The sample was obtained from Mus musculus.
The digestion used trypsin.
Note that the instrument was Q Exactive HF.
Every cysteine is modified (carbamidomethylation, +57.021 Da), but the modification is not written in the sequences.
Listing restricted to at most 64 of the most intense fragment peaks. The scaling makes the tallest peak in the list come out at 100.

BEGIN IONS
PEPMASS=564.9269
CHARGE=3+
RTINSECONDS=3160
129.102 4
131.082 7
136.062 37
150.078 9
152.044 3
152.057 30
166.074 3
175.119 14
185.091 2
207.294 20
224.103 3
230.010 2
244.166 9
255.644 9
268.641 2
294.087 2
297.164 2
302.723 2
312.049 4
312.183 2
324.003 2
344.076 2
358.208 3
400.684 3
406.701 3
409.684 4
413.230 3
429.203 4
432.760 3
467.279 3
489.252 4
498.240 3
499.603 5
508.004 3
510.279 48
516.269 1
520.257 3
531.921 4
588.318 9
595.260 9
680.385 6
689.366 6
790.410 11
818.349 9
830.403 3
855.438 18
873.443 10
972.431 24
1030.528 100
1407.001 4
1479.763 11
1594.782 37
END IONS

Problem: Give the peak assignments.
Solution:
175.119 y1 +R
413.230 y3 +TH
510.279 y4 +P
255.644 y4++
680.385 y6 +GL
595.260 b5
1479.763 y14-H3PO4
818.349 b8-H3PO4
409.684 b8-H3PO4++
972.431 b10-H3PO4

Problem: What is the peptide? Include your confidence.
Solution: DHRGEPGS[+79.9663]PGLPTHR
Confidence: 99%
Lower-ranked matches: none

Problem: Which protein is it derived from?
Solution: Rho GTPase-activating protein 22 (Arhgap22, Q8BL80), residues 380 to 394.

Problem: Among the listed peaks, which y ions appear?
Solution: y1, y3, y4 and y6.

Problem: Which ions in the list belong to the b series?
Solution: b5.